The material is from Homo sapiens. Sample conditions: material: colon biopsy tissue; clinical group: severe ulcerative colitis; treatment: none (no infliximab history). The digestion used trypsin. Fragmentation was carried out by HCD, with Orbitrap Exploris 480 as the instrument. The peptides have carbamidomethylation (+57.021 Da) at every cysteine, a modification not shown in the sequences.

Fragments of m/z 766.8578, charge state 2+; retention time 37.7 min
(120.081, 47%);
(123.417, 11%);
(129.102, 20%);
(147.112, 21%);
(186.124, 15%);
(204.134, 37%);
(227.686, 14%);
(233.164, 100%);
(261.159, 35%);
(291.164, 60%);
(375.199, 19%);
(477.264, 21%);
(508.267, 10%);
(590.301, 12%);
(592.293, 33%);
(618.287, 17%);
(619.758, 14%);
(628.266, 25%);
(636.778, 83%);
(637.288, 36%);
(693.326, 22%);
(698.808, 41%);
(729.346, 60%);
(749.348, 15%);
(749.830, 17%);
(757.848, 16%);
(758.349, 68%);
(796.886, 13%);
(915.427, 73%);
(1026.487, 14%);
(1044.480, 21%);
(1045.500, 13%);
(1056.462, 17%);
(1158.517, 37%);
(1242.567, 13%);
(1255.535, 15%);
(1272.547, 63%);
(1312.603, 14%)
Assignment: FINNEWHDSVSGK
Reliability: 99%
PTMs: none
Molecular formula: C68H97N19O22
Intensity explained: 81%
Bond coverage: 11 of 12
Cleavage: one end was not made by the enzyme
Order taken from the database: S9-V10
Annotation:
(120.081, 47%) <immonium F>;
(123.417, 11%) <unknown>;
(129.102, 20%) <y1-H2O>;
(147.112, 21%) <y1>;
(186.124, 15%) <y2-H2O>;
(204.134, 37%) <y2>;
(227.686, 14%) <unknown>;
(233.164, 100%) <a2>;
(261.159, 35%) <b2>;
(291.164, 60%) <y3>;
(375.199, 19%) <b3>;
(477.264, 21%) <y5>;
(508.267, 10%) <unknown>;
(590.301, 12%) <unknown>;
(592.293, 33%) <y6>;
(618.287, 17%) <b5>;
(619.758, 14%) <unknown>;
(628.266, 25%) <y11-NH3++>;
(636.778, 83%) <y11++>;
(637.288, 36%) <unknown>;
(693.326, 22%) <y12++>;
(698.808, 41%) <unknown>;
(729.346, 60%) <y7>;
(749.348, 15%) <unknown>;
(749.830, 17%) <unknown>;
(757.848, 16%) <prec-H2O++>;
(758.349, 68%) <prec-NH3++>;
(796.886, 13%) <unknown>;
(915.427, 73%) <y8>;
(1026.487, 14%) <unknown>;
(1044.480, 21%) <y9>;
(1045.500, 13%) <unknown>;
(1056.462, 17%) <b8>;
(1158.517, 37%) <y10>;
(1242.567, 13%) <b10>;
(1255.535, 15%) <y11-NH3>;
(1272.547, 63%) <y11>;
(1312.603, 14%) <unknown>